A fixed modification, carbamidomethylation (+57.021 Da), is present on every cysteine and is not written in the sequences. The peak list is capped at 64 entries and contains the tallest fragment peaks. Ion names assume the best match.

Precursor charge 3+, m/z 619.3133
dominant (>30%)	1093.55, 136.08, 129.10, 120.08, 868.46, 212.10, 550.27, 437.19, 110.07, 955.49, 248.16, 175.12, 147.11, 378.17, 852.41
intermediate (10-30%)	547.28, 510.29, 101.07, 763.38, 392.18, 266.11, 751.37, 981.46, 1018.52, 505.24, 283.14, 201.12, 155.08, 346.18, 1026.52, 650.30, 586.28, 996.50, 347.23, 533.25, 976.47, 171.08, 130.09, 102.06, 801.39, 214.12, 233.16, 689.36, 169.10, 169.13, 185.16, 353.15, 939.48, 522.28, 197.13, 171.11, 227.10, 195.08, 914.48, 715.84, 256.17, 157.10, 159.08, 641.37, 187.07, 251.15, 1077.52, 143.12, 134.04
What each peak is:
mz,ion
101.07,Q immonium
110.07,H immonium
129.10,y1-H2O
130.09,y1-NH3
136.08,Y immonium
147.11,y1
214.12,b3
248.16,y2
347.23,y3
437.19,internal GNQH
510.29,y4
547.28,y10^2
650.30,b7
763.38,b8
939.48,y8
996.50,y9
1093.55,y10
ID: GGVGNQHIPGDNSIYVTK
Certainty: 0.99
Competing matches: nothing close
Formula: C80H126N24O27
Monoisotopic mass: 1854.9224 Da
Error: -2.3 ppm
Share of listed intensity explained: 39%
Bonds covered: 9 of 17
Termini: one end was not made by the enzyme
Order taken from the database: G1-V3, G4-H7, D11-I14

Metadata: Organism: Homo sapiens. Sample conditions: material: brain; extract: sarkosyl-insoluble fraction; clinical group: Parkinson's disease; method: label-free LC-MS/MS, Q Exactive Plus. Cleaved with trypsin. Fragmentation by HCD.